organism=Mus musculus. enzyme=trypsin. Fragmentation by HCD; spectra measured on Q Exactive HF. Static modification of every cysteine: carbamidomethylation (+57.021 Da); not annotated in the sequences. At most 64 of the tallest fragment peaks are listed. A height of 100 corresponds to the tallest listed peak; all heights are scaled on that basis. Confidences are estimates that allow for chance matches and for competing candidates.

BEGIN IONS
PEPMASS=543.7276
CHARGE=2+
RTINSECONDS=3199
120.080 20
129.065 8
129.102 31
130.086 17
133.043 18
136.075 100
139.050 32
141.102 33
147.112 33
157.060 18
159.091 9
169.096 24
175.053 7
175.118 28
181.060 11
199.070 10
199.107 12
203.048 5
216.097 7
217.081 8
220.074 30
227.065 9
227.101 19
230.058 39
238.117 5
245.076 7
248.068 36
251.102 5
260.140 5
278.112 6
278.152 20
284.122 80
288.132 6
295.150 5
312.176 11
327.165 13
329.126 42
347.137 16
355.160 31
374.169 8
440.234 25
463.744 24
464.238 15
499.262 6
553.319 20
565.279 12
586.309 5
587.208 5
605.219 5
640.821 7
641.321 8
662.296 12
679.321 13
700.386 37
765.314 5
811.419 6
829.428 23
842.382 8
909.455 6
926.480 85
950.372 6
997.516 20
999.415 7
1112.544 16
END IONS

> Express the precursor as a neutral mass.
With 1.00728 as the proton mass, (m/z − 1.00728) × 2 = 1085.441 Da.

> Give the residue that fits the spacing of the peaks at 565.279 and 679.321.
The gap amounts to 114.042; the matching residue is asparagine (N) at residue mass 114.043.

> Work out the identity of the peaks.
y1 +K at 147.112 | y2 +M at 278.152 | y4 +TW at 565.279 | y5 +N at 679.321 | y6 +Y at 842.382 | b2 +ED at 245.076 | y1-H2O at 129.102 | y1-NH3 at 130.086 | y2-H2O at 260.140 | y5-NH3 at 662.296 | b2-H2O at 227.065 | b5-H2O at 605.219 | a2 at 217.081 | imm Y at 136.075 | imm W at 159.091

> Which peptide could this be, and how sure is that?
{"EDYNTWMK": "99%"}
Probably co-isolated: CSVPADAPEFIQHR [z=3] - y1 at 175.118 | b2 at 248.068 | y2 at 312.176 | b3 at 347.137 | y3 at 440.234 | y4 at 553.319 | y5 at 700.386 | y6 at 829.428 | y7 at 926.480 | y8 at 997.516 | y9 at 1112.544